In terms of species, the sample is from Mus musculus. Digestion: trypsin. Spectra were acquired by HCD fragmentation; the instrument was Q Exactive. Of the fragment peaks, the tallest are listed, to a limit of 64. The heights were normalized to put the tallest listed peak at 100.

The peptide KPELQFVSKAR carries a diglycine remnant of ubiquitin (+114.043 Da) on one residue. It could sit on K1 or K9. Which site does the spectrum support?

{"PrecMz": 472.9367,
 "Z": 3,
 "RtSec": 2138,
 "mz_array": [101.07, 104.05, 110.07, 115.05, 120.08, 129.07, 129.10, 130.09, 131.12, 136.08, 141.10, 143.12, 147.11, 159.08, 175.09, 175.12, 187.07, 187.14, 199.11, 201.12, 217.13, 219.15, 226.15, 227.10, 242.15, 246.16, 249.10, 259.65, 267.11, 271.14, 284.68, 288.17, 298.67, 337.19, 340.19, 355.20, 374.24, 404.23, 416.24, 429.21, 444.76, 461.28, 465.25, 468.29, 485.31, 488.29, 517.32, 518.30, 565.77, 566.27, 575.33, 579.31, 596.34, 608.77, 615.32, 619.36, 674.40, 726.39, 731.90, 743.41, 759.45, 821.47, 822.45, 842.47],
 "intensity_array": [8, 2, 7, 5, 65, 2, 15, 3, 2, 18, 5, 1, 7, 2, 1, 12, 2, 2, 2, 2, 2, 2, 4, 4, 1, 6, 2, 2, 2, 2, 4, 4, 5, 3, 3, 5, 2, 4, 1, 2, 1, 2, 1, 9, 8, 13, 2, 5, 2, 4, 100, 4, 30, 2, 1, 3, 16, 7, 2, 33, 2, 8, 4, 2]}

y4 at 575.33, b5 at 596.34 and b6 at 743.41 will fit K9 but will not fit K1. The modification is located at K9, i.e. KPELQFVSK(gg)AR.

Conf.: 99%
Ions assigned: 101.07 [immonium Q], 120.08 [immonium F], 175.12 [y1], 199.11 [int PE-CO], 226.15 [b2], 227.10 [int PE], 242.15 [int LQ], 246.16 [y2], 288.17 [y4++], 298.67 [b5++], 337.19 [b3-H2O], 340.19 [int PEL], 355.20 [b3], 465.25 [b8++], 488.29 [y3], 575.33 [y4], 579.31 [b5-NH3], 596.34 [b5], 674.40 [y5], 743.41 [b6], 821.47 [y6], 842.47 [b7]